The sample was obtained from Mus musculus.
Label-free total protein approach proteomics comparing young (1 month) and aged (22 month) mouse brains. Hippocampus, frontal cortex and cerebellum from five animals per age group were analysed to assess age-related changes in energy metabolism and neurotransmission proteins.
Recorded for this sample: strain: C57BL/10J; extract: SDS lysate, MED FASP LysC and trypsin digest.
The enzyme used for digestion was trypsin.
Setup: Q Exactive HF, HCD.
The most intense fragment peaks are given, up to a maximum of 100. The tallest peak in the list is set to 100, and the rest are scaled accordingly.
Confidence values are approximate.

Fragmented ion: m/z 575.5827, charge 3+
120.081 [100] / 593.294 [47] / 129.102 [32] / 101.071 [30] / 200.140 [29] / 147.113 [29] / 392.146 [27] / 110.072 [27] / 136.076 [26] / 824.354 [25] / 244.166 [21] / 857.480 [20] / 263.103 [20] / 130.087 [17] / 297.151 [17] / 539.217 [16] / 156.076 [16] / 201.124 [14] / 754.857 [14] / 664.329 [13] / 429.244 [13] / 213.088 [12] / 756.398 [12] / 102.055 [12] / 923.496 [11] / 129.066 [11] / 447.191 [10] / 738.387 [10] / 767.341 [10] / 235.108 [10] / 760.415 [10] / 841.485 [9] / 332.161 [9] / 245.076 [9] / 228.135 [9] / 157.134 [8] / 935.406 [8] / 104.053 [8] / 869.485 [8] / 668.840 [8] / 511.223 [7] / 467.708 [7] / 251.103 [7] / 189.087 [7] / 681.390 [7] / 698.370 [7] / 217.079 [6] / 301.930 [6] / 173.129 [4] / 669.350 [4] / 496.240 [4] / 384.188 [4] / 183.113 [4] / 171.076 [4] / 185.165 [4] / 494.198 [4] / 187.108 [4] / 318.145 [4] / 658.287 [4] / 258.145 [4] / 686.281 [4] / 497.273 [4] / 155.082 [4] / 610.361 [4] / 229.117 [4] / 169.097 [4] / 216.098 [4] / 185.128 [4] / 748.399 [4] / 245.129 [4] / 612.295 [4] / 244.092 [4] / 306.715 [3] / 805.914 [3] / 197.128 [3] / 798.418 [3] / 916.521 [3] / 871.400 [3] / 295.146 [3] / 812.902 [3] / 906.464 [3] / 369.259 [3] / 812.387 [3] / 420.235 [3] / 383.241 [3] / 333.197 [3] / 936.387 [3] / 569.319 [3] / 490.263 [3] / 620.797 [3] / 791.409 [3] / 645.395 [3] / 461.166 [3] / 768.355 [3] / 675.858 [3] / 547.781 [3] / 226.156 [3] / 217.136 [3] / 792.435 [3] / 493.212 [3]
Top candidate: FDEFFSQGCAPGYEK
Certainty: near certain, 99%
Modified residues: none | Chemical formula: C79H105N17O25S | Monoisotopic mass: 1723.7188 Da | Intensity explained: 49% | Backbone bonds with an ion: 9 of 14 | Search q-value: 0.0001
Fragment annotation: 101.071 imm. Q, 102.055 imm. E, 120.081 imm. F, 129.102 y1-H2O, 130.087 y1-NH3, 136.076 imm. Y, 147.113 y1, 155.082 int(PG), 169.097 int(AP), 216.098 int(SQ), 235.108 a2, 245.076 int(DE), 258.145 y2-H2O, 263.103 b2, 295.146 int(FF), 297.151 y5 2+, 318.145 int(PGY), 392.146 b3, 447.191 int(PGYE), 467.708 y9-H2O 2+, 496.240 y4, 511.223 y10-H2O 2+, 539.217 b4, 593.294 y5, 658.287 y12-H2O 2+, 664.329 y6, 686.281 b5, 767.341 y7